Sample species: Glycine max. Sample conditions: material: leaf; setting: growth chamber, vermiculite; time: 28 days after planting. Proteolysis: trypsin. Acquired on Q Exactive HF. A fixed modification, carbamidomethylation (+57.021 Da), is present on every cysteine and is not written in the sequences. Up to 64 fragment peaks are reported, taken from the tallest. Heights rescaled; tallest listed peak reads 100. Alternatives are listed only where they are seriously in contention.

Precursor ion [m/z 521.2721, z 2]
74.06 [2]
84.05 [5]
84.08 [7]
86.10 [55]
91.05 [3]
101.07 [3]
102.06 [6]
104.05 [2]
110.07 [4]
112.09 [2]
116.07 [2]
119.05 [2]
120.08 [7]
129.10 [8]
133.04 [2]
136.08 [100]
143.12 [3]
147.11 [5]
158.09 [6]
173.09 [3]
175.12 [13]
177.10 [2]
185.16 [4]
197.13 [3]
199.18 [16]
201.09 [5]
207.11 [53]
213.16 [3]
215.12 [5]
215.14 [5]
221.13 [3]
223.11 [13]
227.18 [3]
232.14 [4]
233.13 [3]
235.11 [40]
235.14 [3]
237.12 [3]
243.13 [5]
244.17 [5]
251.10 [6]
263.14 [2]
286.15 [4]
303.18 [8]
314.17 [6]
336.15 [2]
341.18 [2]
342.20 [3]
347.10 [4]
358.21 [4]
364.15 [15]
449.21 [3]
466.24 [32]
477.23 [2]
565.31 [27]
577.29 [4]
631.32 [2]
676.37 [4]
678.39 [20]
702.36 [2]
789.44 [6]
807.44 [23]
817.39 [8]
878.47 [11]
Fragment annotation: 175.12 is y(1) +R, 232.14 is y(2) +G, 303.18 is y(3) +A, 466.24 is y(4) +Y, 565.31 is y(5) +V, 678.39 is y(6) +L, 807.44 is y(7) +E, 878.47 is y(8) +A, 235.11 is b(2) +YA, 364.15 is b(3) +E, 477.23 is b(4) +L, 158.09 is y(1)-NH3, 215.12 is y(2)-NH3, 286.15 is y(3)-NH3, 449.21 is y(4)-NH3, 207.11 is a(2), 336.15 is a(3), 173.09 is internal AE-CO, 185.16 is internal LV-CO, 201.09 is internal AE, 213.16 is internal LV, 215.14 is internal EL-CO, 235.14 is internal VY-CO, 243.13 is internal EL, 263.14 is internal VY, 314.17 is internal AEL, 342.20 is internal ELV, 84.05 is immonium E-H2O, 86.10 is immonium L/I, 102.06 is immonium E, 112.09 is immonium R-NH3, 136.08 is immonium Y
Peptide candidates:
1) YAELVYAGR: secure, 99%
Mods: none | Molecular formula: C48H72N12O14 | Theoretical neutral mass: 1040.5291 Da | Precursor mass error: +0.5 ppm | Bond coverage: 8 of 8 | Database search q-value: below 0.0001